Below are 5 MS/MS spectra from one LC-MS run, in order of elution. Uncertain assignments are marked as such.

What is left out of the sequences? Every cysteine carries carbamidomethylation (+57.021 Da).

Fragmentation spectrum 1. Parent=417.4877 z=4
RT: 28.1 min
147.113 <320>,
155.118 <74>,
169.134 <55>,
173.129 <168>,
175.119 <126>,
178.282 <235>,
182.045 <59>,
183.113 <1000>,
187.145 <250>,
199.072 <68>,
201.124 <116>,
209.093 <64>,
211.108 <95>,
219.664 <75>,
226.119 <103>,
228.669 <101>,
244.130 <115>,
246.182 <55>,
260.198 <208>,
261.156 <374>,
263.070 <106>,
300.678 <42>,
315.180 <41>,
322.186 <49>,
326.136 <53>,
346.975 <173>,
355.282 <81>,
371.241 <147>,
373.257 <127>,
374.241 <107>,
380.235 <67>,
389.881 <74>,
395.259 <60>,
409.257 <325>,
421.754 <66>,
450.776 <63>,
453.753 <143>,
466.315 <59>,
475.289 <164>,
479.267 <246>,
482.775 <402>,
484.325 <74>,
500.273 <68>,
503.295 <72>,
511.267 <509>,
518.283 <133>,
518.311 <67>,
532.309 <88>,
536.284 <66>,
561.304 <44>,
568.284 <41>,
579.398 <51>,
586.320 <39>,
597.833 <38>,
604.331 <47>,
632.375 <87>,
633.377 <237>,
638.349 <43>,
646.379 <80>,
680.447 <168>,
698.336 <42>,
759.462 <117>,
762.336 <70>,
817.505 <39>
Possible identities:
1. TIRIPVHM(ox)VETINK (prob. 99%)
Peak identities: 147.113 = y1+; 187.145 = a2+; 244.130 = y2-NH3+; 261.156 = y2+; 322.186 = b8+++; 371.241 = b3+; 374.241 = y3+; 409.257 = b7++; 466.315 = b4-H2O+; 475.289 = y4+; 482.775 = b8++; 484.325 = b4+; 532.309 = b9++; 586.320 = y5-H2O+; 604.331 = y5+; 638.349 = b11-H2O++; 680.447 = b6+; 817.505 = b7+

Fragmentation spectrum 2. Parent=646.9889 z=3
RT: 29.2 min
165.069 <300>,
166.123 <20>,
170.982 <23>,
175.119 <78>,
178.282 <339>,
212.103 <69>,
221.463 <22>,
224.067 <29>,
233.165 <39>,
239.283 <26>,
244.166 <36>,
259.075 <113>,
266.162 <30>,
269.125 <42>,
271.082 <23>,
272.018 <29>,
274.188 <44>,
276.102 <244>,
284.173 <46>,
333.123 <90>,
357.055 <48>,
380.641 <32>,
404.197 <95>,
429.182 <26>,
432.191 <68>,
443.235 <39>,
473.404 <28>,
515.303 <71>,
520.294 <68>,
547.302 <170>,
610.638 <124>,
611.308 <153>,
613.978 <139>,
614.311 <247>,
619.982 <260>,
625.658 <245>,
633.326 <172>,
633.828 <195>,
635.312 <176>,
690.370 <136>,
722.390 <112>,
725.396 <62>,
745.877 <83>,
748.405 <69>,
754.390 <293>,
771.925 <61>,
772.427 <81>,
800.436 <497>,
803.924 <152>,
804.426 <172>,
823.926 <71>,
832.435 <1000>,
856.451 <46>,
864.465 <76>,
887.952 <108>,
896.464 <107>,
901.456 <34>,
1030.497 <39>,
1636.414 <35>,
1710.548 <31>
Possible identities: unidentified

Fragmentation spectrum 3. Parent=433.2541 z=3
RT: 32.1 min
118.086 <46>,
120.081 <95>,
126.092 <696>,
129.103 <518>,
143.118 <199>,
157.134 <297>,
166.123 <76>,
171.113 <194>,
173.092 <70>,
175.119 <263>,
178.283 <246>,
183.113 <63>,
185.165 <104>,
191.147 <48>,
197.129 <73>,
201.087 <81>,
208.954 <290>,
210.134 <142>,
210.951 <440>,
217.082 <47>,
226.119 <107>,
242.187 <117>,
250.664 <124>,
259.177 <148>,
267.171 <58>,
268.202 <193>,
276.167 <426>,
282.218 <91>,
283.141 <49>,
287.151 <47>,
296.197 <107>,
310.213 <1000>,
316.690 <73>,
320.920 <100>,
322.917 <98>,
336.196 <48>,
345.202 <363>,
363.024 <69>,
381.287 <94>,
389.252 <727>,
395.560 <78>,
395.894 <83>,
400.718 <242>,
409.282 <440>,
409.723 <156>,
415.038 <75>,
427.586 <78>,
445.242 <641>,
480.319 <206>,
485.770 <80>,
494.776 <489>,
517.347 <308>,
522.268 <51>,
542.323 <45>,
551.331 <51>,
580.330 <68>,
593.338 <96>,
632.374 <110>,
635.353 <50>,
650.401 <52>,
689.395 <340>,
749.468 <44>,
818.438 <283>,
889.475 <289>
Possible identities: not identified

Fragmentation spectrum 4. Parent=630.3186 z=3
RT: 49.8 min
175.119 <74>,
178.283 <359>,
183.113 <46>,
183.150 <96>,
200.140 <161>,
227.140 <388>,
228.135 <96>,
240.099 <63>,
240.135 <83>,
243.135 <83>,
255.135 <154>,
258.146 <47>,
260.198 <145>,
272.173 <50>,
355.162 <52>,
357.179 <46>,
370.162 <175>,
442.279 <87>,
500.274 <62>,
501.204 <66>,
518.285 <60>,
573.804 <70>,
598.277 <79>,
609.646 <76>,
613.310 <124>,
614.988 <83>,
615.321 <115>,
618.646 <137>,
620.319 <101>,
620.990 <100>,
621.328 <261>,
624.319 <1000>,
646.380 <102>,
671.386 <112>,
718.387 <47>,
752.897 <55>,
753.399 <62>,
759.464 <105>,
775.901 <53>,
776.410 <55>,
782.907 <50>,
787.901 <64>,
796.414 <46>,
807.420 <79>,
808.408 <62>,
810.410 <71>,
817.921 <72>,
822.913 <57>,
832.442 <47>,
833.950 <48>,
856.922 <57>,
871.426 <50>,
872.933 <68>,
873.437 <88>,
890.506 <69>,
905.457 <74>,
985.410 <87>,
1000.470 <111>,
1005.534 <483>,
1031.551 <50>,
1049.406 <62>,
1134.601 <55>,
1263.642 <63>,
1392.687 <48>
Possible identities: unassigned

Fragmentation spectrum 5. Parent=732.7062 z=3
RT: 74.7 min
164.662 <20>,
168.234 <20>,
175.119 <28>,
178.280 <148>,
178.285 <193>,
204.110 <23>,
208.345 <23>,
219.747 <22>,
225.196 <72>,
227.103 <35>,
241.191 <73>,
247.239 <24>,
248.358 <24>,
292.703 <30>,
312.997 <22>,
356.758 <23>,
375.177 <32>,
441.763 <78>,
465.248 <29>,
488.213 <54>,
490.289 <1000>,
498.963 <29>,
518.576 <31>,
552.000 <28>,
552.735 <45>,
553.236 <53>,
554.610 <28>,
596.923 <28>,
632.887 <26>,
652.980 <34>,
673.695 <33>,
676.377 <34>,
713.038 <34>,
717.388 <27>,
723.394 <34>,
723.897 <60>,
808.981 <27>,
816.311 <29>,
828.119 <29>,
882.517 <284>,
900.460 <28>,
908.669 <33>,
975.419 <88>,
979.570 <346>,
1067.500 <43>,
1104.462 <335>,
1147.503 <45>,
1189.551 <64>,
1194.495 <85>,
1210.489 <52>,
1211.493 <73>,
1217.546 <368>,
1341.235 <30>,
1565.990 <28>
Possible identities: no reliable match

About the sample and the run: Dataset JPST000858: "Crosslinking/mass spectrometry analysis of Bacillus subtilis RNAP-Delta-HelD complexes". Recorded for this sample: organism: Bacillus subtilis; material: purified RNA polymerase complex; genotype: RNAP from helD and rpoE (delta) deletion strain; treatment: HelD added; extract: SEC-enriched crosslinked peptides; fraction: SEC fraction 9. Enzyme used for proteolysis: trypsin. Instrument of acquisition: Orbitrap Fusion Lumos.